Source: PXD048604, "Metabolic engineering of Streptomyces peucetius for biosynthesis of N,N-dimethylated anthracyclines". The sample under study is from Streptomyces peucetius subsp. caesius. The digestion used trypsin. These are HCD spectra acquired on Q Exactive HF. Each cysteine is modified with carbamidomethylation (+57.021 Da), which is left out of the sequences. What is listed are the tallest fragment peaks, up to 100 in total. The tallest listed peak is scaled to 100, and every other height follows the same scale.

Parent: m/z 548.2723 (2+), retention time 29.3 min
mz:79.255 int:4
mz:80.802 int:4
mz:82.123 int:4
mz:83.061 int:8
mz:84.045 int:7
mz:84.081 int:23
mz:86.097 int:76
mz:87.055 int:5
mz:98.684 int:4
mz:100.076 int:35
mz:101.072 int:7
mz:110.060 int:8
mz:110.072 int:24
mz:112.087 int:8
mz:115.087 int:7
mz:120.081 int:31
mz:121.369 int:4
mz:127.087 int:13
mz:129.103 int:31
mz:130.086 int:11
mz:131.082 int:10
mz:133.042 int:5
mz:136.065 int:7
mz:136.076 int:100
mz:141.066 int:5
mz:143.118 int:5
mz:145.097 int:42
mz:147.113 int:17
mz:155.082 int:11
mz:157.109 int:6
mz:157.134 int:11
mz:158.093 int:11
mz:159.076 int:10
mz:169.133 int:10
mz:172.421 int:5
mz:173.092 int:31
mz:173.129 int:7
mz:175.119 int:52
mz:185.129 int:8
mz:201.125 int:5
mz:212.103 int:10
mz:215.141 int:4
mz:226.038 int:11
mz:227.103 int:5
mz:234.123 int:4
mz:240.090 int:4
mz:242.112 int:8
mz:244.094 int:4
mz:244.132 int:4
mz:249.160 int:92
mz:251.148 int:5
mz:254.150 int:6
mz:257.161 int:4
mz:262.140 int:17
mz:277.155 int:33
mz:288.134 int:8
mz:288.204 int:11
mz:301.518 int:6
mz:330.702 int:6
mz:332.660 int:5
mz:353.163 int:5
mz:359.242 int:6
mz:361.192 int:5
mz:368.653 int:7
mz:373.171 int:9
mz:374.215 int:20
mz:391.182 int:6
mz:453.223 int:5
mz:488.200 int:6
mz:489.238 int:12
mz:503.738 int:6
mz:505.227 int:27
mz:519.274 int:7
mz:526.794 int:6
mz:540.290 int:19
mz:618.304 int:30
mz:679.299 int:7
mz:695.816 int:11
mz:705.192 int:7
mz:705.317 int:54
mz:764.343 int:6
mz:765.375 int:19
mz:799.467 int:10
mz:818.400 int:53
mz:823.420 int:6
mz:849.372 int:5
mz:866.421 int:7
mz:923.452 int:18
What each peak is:
  84.045 imm(E-18)
  84.081 imm(K-17)
  86.097 imm(L/I)
  87.055 imm(N)
  120.081 imm(F)
  129.103 y1-18
  130.086 y1-17
  145.097 a2
  147.113 y1
  155.082 b2-18
  173.092 b2
  212.103 b3-18
  244.132 y2-18
  262.140 y2
  373.171 y3-18
  391.182 y3
  453.223 y8-18^2
  488.200 y4-17
  503.738 y9-18^2
  505.227 y4
  618.304 y5
  765.375 y6
  866.421 y7
  923.452 y8
ID: ATGTFLNEDK
Reliability: 0.99
Modified residues: none
Formula: C47H74N12O18
Theoretical neutral mass: 1094.5244 Da
Precursor error: +5.1 ppm
Bond coverage: 8 of 9
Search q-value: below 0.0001